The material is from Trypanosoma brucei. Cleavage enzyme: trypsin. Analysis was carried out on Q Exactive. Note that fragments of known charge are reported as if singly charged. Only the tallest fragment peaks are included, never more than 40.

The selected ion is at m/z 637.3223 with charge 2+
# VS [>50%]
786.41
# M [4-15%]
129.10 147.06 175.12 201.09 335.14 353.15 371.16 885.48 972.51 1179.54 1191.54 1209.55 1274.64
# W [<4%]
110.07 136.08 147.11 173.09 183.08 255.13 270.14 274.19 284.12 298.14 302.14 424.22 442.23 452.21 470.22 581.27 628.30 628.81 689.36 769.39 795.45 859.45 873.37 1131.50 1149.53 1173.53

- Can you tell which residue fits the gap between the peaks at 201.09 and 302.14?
  Measured gap 101.05 versus residue mass 101.05: a match to threonine (T).

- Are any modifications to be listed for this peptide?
  No, nothing to report.

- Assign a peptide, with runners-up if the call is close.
  #1 EATSVPSAQEVR, high, 99%

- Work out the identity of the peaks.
  * 173.09 = a2
* 175.12 = y1
* 183.08 = b2-H2O
* 201.09 = b2
* 274.19 = y2
* 284.12 = b3-H2O
* 302.14 = b3
* 371.16 = b4-H2O
* 470.22 = b5-H2O
* 628.81 = prec-NH3^2
* 689.36 = y6
* 769.39 = y7-NH3
* 786.41 = y7
* 885.48 = y8
* 972.51 = y9

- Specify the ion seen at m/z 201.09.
  m/z 201.09 is assigned as b2, that is, the first 2 residues (EA), charge 1+.